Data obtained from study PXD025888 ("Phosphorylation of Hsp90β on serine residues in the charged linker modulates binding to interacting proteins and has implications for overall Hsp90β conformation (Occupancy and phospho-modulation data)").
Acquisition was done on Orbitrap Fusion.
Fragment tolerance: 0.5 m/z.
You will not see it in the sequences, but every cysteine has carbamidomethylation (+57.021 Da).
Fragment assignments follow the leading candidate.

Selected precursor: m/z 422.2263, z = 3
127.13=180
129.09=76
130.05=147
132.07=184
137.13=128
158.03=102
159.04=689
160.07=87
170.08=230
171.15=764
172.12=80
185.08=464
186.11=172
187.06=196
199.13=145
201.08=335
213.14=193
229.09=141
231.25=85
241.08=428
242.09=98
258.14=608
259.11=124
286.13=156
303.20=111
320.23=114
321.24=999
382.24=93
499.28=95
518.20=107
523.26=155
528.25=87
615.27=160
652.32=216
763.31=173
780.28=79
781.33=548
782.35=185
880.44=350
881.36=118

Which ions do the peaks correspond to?
y1+ (185.08), y2+ (321.24), y4+ (523.26), y5+ (652.32), y6+ (781.33), y7+ (880.44), b2+ (199.13), y2-H2O+ (303.20), y6-H2O+ (763.31), y6-H2O++ (382.24), a2+ (171.15), immonium W (159.04), y6+ isotope (782.35), y7+ isotope (881.36)

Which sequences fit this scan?
VVWVEESDK(+8)R(+10) (0.99)

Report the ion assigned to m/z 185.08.
Peak at m/z 185.08, assigned y1+: the last residue (R), charge 1+.

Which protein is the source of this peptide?
ATP-dependent RNA helicase DDX3X (DDX3X, O00571), residues 419 to 428.

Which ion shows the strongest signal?
What appears at m/z 321.24 is y2+, namely the last 2 residues (KR), charge 1+.

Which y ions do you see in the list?
y1, y2, y4, y5, y6 and y7.